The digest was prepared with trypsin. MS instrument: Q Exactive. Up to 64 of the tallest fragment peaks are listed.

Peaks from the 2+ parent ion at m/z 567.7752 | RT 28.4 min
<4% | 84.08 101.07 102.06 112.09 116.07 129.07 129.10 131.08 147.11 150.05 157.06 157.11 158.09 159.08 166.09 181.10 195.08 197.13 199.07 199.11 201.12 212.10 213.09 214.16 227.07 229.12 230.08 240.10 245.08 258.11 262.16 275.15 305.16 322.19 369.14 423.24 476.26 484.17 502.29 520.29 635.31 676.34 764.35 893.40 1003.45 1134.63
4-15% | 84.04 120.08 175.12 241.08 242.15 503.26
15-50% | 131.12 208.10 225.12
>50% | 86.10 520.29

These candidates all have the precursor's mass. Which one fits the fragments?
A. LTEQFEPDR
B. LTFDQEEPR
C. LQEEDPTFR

The answer is C. Matched b and y ion counts: 1 for A, 1 for B and 8 for C.

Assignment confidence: confident, 99%
Peak annotations: 84.04: Imm-E-18 | 86.10: Imm-L/I | 101.07: Imm-Q | 102.06: Imm-E | 112.09: Imm-R-17 | 120.08: Imm-F | 157.11: y1-18 | 158.09: y1-17 | 175.12: y1 | 181.10: int PT-18 | 199.11: int PT | 213.09: int DP | 214.16: a2 | 225.12: b2-17 | 227.07: int ED-18 | 240.10: int QE-18 | 242.15: b2 | 245.08: int ED | 258.11: int QE | 305.16: y2-17 | 322.19: y2 | 423.24: y3 | 503.26: y4-17 | 520.29: y4 | 635.31: y5 | 764.35: y6 | 893.40: y7 | 1003.45: y8-18